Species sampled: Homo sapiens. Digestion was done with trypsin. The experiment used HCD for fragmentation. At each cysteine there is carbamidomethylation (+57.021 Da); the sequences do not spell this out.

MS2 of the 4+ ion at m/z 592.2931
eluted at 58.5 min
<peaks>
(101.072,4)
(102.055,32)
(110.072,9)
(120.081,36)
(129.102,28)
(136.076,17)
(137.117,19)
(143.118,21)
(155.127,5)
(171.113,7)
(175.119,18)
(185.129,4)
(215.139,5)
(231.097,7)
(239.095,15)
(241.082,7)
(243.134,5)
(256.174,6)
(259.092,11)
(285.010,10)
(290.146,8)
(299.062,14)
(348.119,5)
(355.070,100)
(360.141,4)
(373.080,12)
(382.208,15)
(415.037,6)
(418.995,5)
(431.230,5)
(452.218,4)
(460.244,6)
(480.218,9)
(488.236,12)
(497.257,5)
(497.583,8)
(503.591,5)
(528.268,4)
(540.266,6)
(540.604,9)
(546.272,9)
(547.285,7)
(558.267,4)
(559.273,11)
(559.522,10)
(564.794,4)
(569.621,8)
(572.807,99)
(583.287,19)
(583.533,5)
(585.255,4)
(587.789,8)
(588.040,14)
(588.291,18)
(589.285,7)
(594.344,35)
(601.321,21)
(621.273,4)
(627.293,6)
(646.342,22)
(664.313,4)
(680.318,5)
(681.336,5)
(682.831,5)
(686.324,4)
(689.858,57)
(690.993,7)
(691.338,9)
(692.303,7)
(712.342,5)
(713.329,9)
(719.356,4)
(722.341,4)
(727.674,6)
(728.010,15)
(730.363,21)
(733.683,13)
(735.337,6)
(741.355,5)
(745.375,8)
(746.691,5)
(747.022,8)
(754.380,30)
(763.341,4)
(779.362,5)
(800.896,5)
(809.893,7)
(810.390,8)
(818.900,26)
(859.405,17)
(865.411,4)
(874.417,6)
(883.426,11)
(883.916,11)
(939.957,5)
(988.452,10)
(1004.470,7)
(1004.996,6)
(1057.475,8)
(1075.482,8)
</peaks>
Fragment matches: {"572.807": "y9^2", "689.858": "y11^2", "120.081": "immonium F", "102.055": "immonium E", "754.380": "y12^2", "818.900": "y13^2", "646.342": "y10^2", "601.321": "b5", "730.363": "b6", "588.291": "parent-17^4 iso1", "175.119": "y1", "859.405": "b7", "382.208": "y9^3", "588.040": "parent-17^4", "488.236": "b4", "259.092": "EE internal", "883.426": "y14^2", "988.452": "b8", "546.272": "y13^3", "1075.482": "b9", "747.022": "y18^3 iso1", "587.789": "parent-18^4", "810.390": "y13-17^2", "1057.475": "b9-18", "290.146": "y2", "231.097": "TE internal", "809.893": "y13-18^2", "241.082": "EE-18 internal", "589.285": "y14^3", "547.285": "y4", "460.244": "y11^3", "874.417": "y14-18^2", "431.230": "y10^3", "215.139": "EL-28 internal", "746.691": "y18^3", "939.957": "y15^2", "243.134": "EL internal", "360.141": "TEE internal"}
Possible sequences:
1. KTEELEEESFPERSKKEDR	high, 99%
Elemental formula: C99H160N28O39; Calculated monoisotopic mass: 2365.1397 Da; Precursor error: +1.5 ppm; Matched intensity: 50%; Bonds covered: 11 of 18; Precursor neutral mass: 2365.143 Da; Order not fixed by the main ion series: T2-E4, P11-K15, K16-E17